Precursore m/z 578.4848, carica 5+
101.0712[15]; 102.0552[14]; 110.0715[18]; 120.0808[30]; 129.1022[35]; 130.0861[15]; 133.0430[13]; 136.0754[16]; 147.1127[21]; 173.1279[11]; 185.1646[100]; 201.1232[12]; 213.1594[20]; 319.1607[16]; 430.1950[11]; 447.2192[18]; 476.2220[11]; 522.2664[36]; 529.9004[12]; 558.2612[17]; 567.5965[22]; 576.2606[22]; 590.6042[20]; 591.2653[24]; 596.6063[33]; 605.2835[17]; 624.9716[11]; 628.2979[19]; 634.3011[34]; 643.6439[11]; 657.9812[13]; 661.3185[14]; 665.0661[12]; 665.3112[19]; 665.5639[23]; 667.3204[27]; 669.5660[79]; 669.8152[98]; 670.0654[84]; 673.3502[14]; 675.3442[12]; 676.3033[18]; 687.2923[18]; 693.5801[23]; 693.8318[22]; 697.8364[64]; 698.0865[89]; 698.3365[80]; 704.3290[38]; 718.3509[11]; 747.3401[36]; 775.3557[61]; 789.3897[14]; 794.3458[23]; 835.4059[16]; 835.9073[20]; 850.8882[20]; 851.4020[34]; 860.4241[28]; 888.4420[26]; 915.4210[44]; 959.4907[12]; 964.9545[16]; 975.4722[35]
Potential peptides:
1) VLGRFDEAAVC(+57.02)C(+57.02)QRHLSIAQEQGDK at M+1 99%
Theoretical neutral mass: 2886.3865 Da
Bonds covered: 11 of 24
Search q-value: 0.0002
Organism: Homo sapiens
Precursor neutral mass: 2887.388 Da (M+1 peak)
Residues whose order the peaks leave open: V1-L2, G3-A9, C12-L16, A19-Q20, G23-D24
Ion assignments: y1 (147.1127), y3 (319.1607), y4 (447.2192), y5 (576.2606), y7 (775.3557), y9 (975.4722), y14 2+ (835.4059), y15 2+ (915.4210), y16 2+ (964.9545), y16 3+ (643.6439), b2 (213.1594), b9 (959.4907), b17 3+ (667.3204), y1-H2O (129.1022), y1-NH3 (130.0861), y4-NH3 (430.1950), y6-NH3 (687.2923), a2 (185.1646), internal-GRFD (476.2220), imm(Q) (101.0712), imm(E) (102.0552), imm(H) (110.0715), imm(F) (120.0808), imm(C(cam)) (133.0430), y14 2+ iso1 (835.9073)

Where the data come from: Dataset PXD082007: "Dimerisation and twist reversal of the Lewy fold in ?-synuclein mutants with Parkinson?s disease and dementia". The specimen is from Homo sapiens. Recorded for this sample: material: brain; extract: sarkosyl-insoluble fraction; method: label-free LC-MS/MS, Q Exactive Plus. Enzymatic digestion was performed using trypsin. The method of fragmentation was HCD.